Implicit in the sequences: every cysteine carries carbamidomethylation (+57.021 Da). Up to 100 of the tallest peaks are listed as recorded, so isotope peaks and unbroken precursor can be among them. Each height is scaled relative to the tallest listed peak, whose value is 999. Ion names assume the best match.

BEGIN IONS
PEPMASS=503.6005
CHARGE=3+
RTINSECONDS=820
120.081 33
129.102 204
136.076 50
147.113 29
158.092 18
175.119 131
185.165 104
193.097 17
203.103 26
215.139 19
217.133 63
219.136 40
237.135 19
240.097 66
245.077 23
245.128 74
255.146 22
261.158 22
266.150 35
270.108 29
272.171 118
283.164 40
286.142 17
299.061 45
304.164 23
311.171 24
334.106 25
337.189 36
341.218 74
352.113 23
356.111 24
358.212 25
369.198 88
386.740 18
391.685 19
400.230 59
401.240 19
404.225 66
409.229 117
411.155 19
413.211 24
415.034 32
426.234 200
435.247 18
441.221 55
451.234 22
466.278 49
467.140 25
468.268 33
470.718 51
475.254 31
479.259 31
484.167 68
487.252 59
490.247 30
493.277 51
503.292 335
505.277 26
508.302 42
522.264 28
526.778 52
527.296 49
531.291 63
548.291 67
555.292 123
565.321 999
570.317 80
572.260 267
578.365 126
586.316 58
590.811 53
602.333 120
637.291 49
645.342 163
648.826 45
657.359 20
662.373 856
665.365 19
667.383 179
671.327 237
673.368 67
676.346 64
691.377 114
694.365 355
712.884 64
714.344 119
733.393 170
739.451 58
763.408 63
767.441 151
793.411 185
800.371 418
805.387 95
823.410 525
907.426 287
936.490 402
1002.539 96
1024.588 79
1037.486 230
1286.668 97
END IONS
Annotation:
y_1	175.119
y_2	272.171
y_3	409.229
y_4	508.302
y_5	565.321
y_5++	283.164
y_6	694.365
y_7	823.410
y_8	936.490
y_10++	590.811
b_4	426.234
y_1-NH3	158.092
y_2-NH3	255.146
y_5-NH3	548.291
y_6-H2O	676.346
y_7-H2O	805.387
b_3-H2O	311.171
b_5-H2O	555.292
int EGV	286.142
int PFI	358.212
int PFIE	487.252
imm. F	120.081
Sequence: EAKPFIEEGVHPR
Probability correct: 99%
Mods: none
Monoisotopic mass: 1507.7783 Da
Intensity explained: 34%
Bond coverage: 10 of 12
Source protein: T-complex protein 1 subunit eta (CHLRE_01g026550v5, A0A2K3E6E9)
Measured neutral mass: 1507.780 Da

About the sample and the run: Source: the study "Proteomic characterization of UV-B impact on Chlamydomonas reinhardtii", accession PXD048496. The sample originates from Chlamydomonas reinhardtii. Experimental condition: material: cells, membrane-enriched pellet; treatment: control (UV-B blocked); time: 16 h; medium: High Salt Medium. The digestion used trypsin. Measurements were performed with Q Exactive HF as the instrument.